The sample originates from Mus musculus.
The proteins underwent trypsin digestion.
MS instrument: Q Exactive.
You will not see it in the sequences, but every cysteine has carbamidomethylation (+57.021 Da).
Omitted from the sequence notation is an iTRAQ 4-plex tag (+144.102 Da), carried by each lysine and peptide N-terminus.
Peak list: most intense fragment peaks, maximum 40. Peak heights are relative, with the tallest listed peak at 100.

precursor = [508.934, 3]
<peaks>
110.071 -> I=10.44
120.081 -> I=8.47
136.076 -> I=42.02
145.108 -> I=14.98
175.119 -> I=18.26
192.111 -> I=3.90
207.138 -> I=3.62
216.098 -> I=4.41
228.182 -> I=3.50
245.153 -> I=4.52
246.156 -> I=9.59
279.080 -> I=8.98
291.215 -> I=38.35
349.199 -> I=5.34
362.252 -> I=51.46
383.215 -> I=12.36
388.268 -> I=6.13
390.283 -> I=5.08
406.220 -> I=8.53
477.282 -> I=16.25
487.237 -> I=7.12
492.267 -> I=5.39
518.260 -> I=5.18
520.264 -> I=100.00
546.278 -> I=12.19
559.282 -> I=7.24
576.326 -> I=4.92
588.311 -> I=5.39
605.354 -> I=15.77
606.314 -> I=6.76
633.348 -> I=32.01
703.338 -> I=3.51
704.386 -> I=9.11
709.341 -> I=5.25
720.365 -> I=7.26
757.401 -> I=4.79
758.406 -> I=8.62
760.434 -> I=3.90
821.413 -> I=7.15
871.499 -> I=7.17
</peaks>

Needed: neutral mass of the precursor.
It comes to 1523.780 Da, via (m/z − 1.00728) × 3.

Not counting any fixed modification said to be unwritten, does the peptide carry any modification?
Modifications to report: none.

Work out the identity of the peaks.
imm. F (120.081), tag ion (145.108), internal TN (216.098), y_1 (291.215), b_2 (349.199), y_2 (362.252), b_3 (406.220), y_3 (477.282), a_4 (492.267), b_4 (520.264), y_4-H2O (588.311), a_5 (605.354), b_5 (633.348), y_5-NH3 (703.338), b_6 (704.386), y_5 (720.365), y_6 (821.413)

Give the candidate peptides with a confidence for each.
GFGNIATNEDAK
Certainty: firm
Other contenders: -

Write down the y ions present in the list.
y1, y2, y3, y5 and y6.

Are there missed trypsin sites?
No missed sites.